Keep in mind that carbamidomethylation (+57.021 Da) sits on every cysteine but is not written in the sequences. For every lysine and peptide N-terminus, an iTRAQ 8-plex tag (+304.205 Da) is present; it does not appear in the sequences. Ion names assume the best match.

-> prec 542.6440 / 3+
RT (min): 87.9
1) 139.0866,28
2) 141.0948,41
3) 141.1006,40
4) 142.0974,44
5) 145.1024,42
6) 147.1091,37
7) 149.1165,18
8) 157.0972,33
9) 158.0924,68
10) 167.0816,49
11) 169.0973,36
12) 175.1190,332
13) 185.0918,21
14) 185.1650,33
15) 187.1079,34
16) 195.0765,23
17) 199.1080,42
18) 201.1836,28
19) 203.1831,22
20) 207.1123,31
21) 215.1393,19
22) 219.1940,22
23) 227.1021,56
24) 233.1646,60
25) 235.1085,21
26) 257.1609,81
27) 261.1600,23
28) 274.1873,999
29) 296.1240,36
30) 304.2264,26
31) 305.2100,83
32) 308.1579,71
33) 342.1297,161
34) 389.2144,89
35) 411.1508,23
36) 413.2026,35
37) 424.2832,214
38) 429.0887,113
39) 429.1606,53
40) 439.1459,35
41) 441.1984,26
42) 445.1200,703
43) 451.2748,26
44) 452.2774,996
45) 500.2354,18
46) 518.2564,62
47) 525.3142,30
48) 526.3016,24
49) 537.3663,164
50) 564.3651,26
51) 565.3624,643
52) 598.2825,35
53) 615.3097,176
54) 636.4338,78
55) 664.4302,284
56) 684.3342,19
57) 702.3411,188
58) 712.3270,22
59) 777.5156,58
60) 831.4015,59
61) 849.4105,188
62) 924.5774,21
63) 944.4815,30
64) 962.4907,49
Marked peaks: 157.0972 -> internal-SP-CO, 158.0924 -> y1-NH3, 167.0816 -> internal-SP-H2O, 175.1190 -> y1, 185.0918 -> internal-SP, 199.1080 -> internal-PE-CO, 207.1123 -> internal-FS-CO, 227.1021 -> internal-PE, 233.1646 -> internal-LF-CO, 235.1085 -> internal-FS, 257.1609 -> y2-NH3, 261.1600 -> internal-LF, 274.1873 -> y2, 305.2100 -> whole tag, 308.1579 -> y5++, 342.1297 -> internal-PED, 389.2144 -> y3, 424.2832 -> a1, 429.1606 -> internal-SPED, 441.1984 -> internal-PEDV, 452.2774 -> b1, 518.2564 -> y4, 537.3663 -> a2, 565.3624 -> b2, 598.2825 -> y5-NH3, 615.3097 -> y5, 636.4338 -> a3, 664.4302 -> b3, 684.3342 -> y6-H2O, 702.3411 -> y6, 777.5156 -> b4, 831.4015 -> y7-H2O, 849.4105 -> y7, 924.5774 -> b5, 944.4815 -> y8-H2O, 962.4907 -> y8
What it could be:
#1 FLVLFSPEDVR (prob. 0.99)
Molecular formula: C70[13C]7H120N17[15N]O20; Monoisotopic mass: 1624.9131 Da; Mass error: -1.8 ppm; Matched intensity: 78%; Cleavages seen: 10 of 10; Observed mass: 1624.910 Da

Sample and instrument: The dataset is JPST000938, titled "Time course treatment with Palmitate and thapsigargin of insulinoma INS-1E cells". In terms of species, the sample is from Rattus rattus. Recorded for this sample: material: INS-1E insulinoma cells; strain: INS-1E. Enzymatic digestion was performed using trypsin. Spectra from LTQ Orbitrap Velos, fragmentation method HCD.